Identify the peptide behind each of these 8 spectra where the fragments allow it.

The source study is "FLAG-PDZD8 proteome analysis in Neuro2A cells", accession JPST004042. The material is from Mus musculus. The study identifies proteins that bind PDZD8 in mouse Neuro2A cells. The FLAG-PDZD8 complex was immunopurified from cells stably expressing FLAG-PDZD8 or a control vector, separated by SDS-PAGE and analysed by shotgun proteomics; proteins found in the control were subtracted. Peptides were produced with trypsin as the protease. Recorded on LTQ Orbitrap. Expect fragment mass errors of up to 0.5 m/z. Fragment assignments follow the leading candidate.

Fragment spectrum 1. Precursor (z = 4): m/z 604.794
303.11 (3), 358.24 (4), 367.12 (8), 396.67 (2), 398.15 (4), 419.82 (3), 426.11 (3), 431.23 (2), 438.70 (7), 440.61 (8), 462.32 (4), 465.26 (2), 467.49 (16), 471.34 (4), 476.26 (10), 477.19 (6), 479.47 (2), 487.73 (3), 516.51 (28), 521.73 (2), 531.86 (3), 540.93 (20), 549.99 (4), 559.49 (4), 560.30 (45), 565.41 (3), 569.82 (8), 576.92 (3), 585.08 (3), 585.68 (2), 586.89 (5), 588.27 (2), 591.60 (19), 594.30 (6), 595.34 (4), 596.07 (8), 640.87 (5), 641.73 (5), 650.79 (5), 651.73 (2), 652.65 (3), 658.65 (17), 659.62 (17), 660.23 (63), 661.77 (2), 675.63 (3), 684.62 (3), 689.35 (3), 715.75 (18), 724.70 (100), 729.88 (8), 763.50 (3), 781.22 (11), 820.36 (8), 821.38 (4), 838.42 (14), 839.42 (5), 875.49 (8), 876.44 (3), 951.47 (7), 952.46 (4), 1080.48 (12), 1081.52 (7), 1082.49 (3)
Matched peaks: 303.11 (y2) | 431.23 (y3) | 440.61 (y11^3) | 516.51 (y8^2) | 560.30 (y4) | 658.65 (y16^3) | 660.23 (y11^2) | 689.35 (y5) | 724.70 (y12^2) | 781.22 (y13^2) | 838.42 (b7-H2O) | 875.49 (y6) | 876.44 (y6 isotope) | 951.47 (b8-H2O) | 1080.48 (b9-H2O)
Assignment: ETNVHC[+71.0371]TLELSSGVWEEKQR, 55% or something else, 45%

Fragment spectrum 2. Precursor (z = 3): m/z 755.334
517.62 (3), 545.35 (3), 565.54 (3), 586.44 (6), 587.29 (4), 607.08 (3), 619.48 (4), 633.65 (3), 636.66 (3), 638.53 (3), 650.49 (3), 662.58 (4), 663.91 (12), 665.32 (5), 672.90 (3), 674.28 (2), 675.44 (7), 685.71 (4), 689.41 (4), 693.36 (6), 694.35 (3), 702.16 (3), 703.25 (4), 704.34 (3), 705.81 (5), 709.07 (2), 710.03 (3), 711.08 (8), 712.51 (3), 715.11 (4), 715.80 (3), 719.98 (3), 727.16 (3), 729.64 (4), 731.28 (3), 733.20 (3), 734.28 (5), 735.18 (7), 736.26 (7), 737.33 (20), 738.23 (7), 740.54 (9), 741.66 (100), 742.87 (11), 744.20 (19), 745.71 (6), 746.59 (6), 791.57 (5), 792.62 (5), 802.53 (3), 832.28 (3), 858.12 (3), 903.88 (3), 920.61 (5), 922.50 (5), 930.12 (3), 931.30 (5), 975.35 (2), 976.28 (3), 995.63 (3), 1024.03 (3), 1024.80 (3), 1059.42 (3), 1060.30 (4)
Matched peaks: -
Assignment: no reliable match

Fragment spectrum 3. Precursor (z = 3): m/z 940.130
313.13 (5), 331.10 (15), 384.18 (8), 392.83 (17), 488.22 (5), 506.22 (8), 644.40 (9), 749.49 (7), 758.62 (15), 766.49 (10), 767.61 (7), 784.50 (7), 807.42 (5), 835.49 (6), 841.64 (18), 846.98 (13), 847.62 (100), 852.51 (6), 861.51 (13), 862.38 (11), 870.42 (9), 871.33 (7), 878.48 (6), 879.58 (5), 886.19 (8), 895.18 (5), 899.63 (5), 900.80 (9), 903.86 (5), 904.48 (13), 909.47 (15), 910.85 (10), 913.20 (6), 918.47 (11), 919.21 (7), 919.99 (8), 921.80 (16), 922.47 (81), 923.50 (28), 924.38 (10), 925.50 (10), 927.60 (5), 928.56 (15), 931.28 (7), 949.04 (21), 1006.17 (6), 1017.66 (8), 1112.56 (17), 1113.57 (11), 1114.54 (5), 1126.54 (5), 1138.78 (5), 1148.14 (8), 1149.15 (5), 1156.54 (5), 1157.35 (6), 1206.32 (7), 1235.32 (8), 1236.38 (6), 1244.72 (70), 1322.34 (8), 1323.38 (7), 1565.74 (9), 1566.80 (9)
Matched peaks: 313.13 (y2-H2O) | 331.10 (y2) | 392.83 (y6^2) | 488.22 (b4-H2O) | 506.22 (b4) | 766.49 (y6-H2O) | 784.50 (y6) | 807.42 (b7) | 899.63 (y7) | 900.80 (b17-H2O^2 or b17-NH3^2) | 904.48 (b8-H2O) | 909.47 (b17^2) | 922.47 (b8) | 923.50 (b8 isotope) | 1006.17 (y18^2) | 1017.66 (b19^2) | 1206.32 (y22^2) | 1322.34 (b24^2)
Assignment: YDKVTAEDPQRPSSSVGTDQLPDRR isolated at M+1, 85% or something else, 15%
Calculated monoisotopic mass: 2816.3689 Da

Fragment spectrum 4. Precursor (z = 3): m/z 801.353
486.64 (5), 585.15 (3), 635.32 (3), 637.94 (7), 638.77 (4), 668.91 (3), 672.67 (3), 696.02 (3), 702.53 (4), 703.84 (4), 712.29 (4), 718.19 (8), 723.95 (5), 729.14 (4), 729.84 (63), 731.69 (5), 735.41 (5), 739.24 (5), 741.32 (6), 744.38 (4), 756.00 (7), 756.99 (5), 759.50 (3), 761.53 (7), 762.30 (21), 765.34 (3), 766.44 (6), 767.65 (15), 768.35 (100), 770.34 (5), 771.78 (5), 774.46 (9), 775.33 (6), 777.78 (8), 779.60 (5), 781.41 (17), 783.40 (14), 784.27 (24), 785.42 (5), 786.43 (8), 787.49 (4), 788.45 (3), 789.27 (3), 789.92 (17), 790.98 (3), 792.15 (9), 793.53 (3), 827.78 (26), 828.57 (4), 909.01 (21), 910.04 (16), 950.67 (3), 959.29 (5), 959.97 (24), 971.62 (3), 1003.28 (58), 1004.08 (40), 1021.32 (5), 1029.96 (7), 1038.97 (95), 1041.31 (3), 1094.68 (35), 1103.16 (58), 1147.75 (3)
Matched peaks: 637.94 (y10^2) | 767.65 (y19^3) | 783.40 (y6-H2O) | 784.27 (y6-NH3 or y12^2) | 827.78 (y13^2) | 909.01 (y14^2) | 1003.28 (y16^2)
Assignment: TPQASTYSYETSDR[+14.0157]C[+57.0215]YTTEK, 20% or TPQASTYSYETSDRC[+57.0215]YTTE[+14.0157]K, 10% or something else, 70%

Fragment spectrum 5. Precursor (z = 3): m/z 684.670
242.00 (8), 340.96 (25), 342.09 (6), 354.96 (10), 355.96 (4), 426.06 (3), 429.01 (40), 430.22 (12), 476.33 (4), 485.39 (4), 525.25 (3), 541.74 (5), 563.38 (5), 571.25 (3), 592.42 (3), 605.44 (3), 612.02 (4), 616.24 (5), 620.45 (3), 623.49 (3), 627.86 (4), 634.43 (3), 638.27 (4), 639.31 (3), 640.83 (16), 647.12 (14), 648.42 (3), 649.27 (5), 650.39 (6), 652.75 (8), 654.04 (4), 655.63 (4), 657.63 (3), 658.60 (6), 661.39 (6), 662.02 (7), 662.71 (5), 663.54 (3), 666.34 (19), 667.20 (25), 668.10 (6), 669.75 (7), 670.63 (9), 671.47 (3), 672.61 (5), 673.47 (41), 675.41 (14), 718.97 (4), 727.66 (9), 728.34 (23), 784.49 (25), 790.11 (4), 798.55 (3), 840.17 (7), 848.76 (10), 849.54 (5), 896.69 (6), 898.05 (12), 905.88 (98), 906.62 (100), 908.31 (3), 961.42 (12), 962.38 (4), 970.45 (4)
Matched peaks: 541.74 (y9^2) | 647.12 (y16^3) | 666.34 (b11-H2O^2) | 670.63 (y11^2) | 675.41 (b11^2) | 728.34 (y12^2) | 784.49 (y13^2) | 848.76 (y14^2) | 905.88 (y15^2) | 961.42 (y16-NH3^2 or y16-H2O^2) | 970.45 (b8)
Assignment: LQNEIDQELEHNN[+0.9840]SLVR, 60% or LQNEIDQELEHN[+0.9840]NSLVR, 40%

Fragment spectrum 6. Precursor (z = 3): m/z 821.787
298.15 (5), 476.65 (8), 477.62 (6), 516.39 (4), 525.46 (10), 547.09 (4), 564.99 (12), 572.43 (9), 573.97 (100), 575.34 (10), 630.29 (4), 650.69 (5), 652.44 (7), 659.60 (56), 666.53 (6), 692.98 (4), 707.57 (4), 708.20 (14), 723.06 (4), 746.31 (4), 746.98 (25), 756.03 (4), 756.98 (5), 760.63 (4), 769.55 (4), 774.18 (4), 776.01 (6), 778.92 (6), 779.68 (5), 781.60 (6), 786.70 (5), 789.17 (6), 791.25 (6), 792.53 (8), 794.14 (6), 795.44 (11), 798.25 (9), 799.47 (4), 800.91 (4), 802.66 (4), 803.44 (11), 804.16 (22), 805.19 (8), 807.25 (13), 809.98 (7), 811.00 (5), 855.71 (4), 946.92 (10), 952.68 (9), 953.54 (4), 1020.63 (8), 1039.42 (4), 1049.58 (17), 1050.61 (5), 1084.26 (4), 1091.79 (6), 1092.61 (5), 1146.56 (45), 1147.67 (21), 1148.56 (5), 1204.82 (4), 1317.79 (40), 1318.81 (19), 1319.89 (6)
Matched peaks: 298.15 (b3) | 525.46 (y10^2) | 564.99 (y11-H2O^2) | 572.43 (y5) | 573.97 (y11^2) | 652.44 (b6) | 659.60 (b12^2) | 708.20 (b13^2) | 946.92 (b18^2) | 952.68 (y9) | 953.54 (y9 isotope) | 1049.58 (y10) | 1050.61 (y10 isotope) | 1146.56 (y11) | 1147.67 (y11 isotope) | 1204.82 (b11) | 1317.79 (b12) | 1318.81 (b12 isotope)
Assignment: PEAPEKPDKVLLPPPPADKPAEK, 90%
Calculated monoisotopic mass: 2462.3421 Da; Specificity: one end was not made by the enzyme

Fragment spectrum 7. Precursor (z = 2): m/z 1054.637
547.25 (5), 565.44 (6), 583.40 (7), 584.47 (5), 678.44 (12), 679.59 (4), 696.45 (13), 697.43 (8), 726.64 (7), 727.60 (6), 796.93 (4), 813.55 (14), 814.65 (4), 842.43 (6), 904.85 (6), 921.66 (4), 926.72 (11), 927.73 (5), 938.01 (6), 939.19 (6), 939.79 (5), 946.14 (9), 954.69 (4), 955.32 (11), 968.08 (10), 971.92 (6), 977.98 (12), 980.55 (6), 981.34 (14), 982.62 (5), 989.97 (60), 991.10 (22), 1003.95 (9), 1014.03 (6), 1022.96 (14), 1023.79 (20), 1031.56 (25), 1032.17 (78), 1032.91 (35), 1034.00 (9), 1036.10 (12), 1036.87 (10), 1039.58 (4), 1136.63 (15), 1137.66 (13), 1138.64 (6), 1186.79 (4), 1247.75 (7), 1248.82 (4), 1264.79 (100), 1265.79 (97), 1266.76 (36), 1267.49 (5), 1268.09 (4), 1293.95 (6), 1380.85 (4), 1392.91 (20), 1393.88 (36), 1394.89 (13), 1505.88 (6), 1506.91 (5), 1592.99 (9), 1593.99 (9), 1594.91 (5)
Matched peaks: 583.40 (b6-H2O) | 696.45 (b7-H2O) | 726.64 (y6) | 813.55 (y7) | 842.43 (b8) | 921.66 (b9-H2O) | 926.72 (y8) | 927.73 (y8 isotope) | 954.69 (y18^2) | 1247.75 (y12-NH3) | 1248.82 (y12-NH3 isotope) | 1264.79 (y12) | 1265.79 (y12 isotope) | 1293.95 (b13) | 1380.85 (b14) | 1392.91 (y13) | 1505.88 (y14) | 1506.91 (y14 isotope) | 1592.99 (y15) | 1593.99 (y15 isotope)
Assignment: TPTTLSIKPLGAISPVLNRK isolated at M+2, 99%
Calculated monoisotopic mass: 2105.2572 Da

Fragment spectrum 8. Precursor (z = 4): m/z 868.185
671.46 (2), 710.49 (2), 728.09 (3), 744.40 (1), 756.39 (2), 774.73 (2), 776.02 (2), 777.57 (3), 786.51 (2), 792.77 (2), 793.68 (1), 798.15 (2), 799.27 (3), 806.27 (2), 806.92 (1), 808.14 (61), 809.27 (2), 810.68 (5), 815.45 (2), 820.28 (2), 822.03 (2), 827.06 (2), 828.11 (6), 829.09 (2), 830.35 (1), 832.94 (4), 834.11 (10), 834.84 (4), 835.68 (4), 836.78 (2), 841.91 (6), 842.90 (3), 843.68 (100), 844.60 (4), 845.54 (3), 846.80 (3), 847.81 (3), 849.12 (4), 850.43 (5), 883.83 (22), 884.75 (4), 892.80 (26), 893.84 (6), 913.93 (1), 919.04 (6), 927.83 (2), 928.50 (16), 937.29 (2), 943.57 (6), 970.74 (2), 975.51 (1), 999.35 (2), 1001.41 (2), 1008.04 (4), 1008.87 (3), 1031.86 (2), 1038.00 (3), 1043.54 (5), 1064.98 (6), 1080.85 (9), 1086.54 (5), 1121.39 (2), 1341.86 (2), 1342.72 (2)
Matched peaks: 808.14 (y15^2) | 834.11 (b16-H2O^2) | 843.68 (y16^2) | 892.80 (b17^2 or y17^2) | 943.57 (y18^2) | 1008.04 (y19^2)
Assignment: LVQSTDGYAGHVIIETVAPNSPAAM[+15.9949]ADLQRGDR isolated at M+1, 85% or something else, 15%
Calculated monoisotopic mass: 3467.7103 Da